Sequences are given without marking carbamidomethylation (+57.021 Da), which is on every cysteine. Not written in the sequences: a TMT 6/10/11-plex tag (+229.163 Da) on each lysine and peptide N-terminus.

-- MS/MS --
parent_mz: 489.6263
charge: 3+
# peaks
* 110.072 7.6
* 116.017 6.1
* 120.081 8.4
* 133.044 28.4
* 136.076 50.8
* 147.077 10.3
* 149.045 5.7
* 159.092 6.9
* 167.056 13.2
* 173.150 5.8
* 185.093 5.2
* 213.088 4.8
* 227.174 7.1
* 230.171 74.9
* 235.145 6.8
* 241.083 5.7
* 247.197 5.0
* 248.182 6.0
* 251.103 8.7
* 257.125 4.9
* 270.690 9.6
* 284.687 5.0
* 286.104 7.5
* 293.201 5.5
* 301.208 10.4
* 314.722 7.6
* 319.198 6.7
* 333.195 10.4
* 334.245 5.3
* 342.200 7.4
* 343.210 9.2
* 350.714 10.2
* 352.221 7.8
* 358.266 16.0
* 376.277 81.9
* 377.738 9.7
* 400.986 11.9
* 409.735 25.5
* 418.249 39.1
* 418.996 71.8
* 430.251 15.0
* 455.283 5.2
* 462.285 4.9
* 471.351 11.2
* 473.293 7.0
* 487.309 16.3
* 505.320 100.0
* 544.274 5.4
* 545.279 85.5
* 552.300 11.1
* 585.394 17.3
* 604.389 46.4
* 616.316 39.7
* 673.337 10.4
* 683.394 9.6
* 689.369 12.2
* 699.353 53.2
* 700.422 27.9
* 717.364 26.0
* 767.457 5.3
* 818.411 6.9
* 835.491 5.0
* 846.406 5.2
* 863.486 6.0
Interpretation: no confident match

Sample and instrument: This sample is of Mus musculus origin. Conditions of this sample: strain: C57BL/6J; material: pancreatic islets.